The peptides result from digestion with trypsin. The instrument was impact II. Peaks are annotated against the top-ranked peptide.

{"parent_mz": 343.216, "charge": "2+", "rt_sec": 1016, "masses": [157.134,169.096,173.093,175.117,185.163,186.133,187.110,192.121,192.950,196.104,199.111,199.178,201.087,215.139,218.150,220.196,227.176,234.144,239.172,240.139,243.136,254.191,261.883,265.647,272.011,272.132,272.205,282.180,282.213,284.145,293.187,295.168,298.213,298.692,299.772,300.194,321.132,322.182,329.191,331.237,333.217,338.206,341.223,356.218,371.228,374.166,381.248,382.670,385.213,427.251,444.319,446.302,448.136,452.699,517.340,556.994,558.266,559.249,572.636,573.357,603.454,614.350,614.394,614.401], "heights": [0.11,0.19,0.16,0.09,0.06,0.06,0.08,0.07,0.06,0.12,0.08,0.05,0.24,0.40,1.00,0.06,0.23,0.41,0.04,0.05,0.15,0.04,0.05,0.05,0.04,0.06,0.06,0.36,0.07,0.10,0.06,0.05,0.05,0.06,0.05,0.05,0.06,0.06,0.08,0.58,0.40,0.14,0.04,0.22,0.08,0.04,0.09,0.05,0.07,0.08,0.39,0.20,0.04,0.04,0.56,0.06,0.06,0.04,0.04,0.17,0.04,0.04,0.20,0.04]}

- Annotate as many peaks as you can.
  517.340 y5, 234.144 y2, 333.217 y3, 215.139 y4-NH3 2+, 614.394 y6, 446.302 y4, 298.692 y6-H2O 2+, 300.194 int(LVS), 240.139 b3

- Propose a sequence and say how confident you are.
    APALVSK | 0.98

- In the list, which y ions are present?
  y2, y3, y4, y5 and y6.

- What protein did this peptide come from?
  Alpha-enolase (Eno1, P04764), residues 74 to 80; number of other genes with the same peptide: 4.

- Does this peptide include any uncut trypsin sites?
  No missed cleavages.

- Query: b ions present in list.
  b3.